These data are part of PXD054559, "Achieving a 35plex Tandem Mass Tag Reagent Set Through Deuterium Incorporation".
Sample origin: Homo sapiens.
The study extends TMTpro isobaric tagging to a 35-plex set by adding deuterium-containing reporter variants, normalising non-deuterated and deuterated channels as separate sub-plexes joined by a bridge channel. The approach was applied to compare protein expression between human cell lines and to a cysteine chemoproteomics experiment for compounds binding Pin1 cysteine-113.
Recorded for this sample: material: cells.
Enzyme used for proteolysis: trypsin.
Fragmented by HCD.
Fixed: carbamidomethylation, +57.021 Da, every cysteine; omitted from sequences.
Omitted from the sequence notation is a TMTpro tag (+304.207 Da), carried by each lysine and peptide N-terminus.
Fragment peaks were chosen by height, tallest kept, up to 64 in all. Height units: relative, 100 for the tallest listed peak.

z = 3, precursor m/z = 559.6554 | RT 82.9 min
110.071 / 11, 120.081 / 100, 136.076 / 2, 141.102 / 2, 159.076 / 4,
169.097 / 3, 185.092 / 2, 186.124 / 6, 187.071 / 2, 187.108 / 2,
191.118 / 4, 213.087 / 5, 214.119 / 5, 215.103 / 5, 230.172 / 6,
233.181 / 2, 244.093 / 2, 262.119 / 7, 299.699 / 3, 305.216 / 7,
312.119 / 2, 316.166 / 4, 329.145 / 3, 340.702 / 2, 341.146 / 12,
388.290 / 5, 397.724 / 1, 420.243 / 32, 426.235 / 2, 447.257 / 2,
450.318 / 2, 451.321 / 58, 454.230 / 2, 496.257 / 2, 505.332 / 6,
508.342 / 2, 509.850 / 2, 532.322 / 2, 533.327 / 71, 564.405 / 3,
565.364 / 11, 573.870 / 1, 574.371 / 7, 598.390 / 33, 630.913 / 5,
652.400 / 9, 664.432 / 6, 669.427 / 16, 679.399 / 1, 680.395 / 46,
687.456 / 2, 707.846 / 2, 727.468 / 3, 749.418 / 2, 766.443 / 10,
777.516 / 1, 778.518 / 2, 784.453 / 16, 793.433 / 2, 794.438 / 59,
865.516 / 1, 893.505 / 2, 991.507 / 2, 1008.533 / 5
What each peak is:
451.321  y1
598.390  y2
299.699  y2 2+
669.427  y3
784.453  y4
420.243  b1
533.327  b2
680.395  b3
794.438  b4
893.505  b5
1008.533  b6
766.443  y4-H2O
865.516  y5-H2O
991.507  b6-NH3
505.332  a2
652.400  a3
159.076  int. DA-CO
186.124  int. NV-CO
187.071  int. DA
187.108  int. VD-CO
214.119  int. NV
215.103  int. VD
262.119  int. FN
329.145  int. NVD
120.081  imm(F)
305.216  intact tag
Potential peptides:
1. DLFNVDAFK (99%)
Modified residues: only the fixed ones
Monoisotopic mass: 1675.9431 Da
Mass error: +0.8 ppm
Protein match: Kinetochore protein NDC80 homolog (NDC80, O14777)
Taxon: Homo sapiens
Neutral mass: 1675.944 Da
Stretches of unproven order: none